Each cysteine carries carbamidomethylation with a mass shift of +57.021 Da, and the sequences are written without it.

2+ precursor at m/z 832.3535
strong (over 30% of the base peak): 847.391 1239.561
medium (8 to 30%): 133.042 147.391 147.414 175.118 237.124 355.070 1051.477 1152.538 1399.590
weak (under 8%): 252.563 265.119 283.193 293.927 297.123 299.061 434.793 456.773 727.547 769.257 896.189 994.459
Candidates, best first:
#1 TYCSTGFPMGCQVR [99%]
PTMs: only the fixed ones
Elemental formula: C69H106N20O22S3
Calculated monoisotopic mass: 1662.6953 Da
Bonds covered: 7 of 13
Measured neutral mass: 1662.692 Da
Identified fragments: imm(C(cam)) = 133.042, y1 = 175.118, a2 = 237.124, b2 = 265.119, y7 = 847.391, y8 = 994.459, y9 = 1051.477, y10 = 1152.538, y11 = 1239.561, y12 = 1399.590

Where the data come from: The study covers Spodoptera frugiperda and Trichoplusia ni. Experimental condition: strain: High Five; material: cells; extract: tryptic peptides, high pH reversed-phase prefractionated; method: MaxQuant Andromeda peak list, HCD FTMS. Enzyme: trypsin. The peak lists were processed by MaxQuant, which moves fragments of known charge to their 1+ m/z.